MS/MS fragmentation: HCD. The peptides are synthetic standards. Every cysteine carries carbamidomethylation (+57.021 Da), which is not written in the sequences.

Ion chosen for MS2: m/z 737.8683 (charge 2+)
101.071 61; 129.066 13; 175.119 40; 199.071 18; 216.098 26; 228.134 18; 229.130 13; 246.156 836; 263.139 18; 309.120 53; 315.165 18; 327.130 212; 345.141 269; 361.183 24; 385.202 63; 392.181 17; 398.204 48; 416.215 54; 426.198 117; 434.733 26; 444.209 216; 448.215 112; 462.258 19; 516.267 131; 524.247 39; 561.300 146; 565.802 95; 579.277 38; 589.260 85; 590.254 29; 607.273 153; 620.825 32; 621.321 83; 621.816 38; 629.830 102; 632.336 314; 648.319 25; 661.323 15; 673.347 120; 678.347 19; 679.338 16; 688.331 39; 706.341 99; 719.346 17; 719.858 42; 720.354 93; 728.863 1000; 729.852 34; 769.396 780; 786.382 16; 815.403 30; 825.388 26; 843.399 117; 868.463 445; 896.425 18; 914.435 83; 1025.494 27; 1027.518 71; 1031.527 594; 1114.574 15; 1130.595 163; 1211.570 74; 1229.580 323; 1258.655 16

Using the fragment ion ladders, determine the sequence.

The precursor, m/z 737.8683 with charge state 2+, has neutral mass 1473.722 Da.

y series read C-terminus first; origin at water plus a proton (19.018):
y1 175.119: +156.101 = R
y2 246.156: +71.037 = A
y3 361.183: +115.027 = D
y4 448.215: +87.032 = S
y5 561.300: +113.085 = L/I
y6 632.336: +71.036 = A
y7 769.396: +137.060 = H
y8 868.463: +99.067 = V
y9 1031.527: +163.064 = Y
y10 1130.595: +99.068 = V
y11 1258.655: +128.060 = Q
Going from the last y ion to the whole peptide (MH+): 216.07 = maybe D + T, or E + S; order not shown

b series (read from the N-terminus; start 1.007, a proton):
b? 345.141: +344.134 = an unresolved gap
b? 444.209: +99.068 = V
b? 607.273: +163.064 = Y
b? 706.341: +99.068 = V
b? 843.399: +137.058 = H
b? 914.435: +71.036 = A
b? 1027.518: +113.083 = L/I
b? 1229.580: +202.062 = maybe A + M, or D + S; order not shown
Spacing between the final b ion and MH+ minus water: 227.14 = maybe A + R, or L/I + N, or Q + V; order not shown

These singly charged ions give only part of the sequence: <gap 216.07>QVYVHALSDAR. Read L as L or I.

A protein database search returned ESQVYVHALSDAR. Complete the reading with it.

ES weighs 216.075, for the gap of 216.07.
Calculated mass 1473.721 Da; observed 1473.722 Da.

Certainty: 0.99
Identified fragments: 101.071 = Q immonium | 175.119 = y1 | 199.071 = b2-H2O | 216.098 = SQ internal | 228.134 = QV internal | 229.130 = y2-NH3 | 246.156 = y2 | 263.139 = VY internal | 315.165 = SQV internal | 327.130 = b3-H2O | 345.141 = b3 | 361.183 = y3 | 385.202 = y7++ | 416.215 = a4 | 426.198 = b4-H2O | 434.733 = y8++ | 444.209 = b4 | 448.215 = y4 | 516.267 = y9++ | 561.300 = y5 | 565.802 = y10++ | 579.277 = a5 | 589.260 = b5-H2O | 607.273 = b5 | 620.825 = y11-H2O++ | 621.321 = y11-NH3++ | 629.830 = y11++ | 632.336 = y6 | 673.347 = y12++ | 678.347 = a6 | 688.331 = b6-H2O | 706.341 = b6 | 728.863 = prec-H2O++ | 769.396 = y7 | 815.403 = a7 | 825.388 = b7-H2O | 843.399 = b7 | 868.463 = y8 | 896.425 = b8-H2O | 914.435 = b8 | 1027.518 = b9 | 1031.527 = y9 | 1130.595 = y10 | 1211.570 = b11-H2O | 1229.580 = b11 | 1258.655 = y11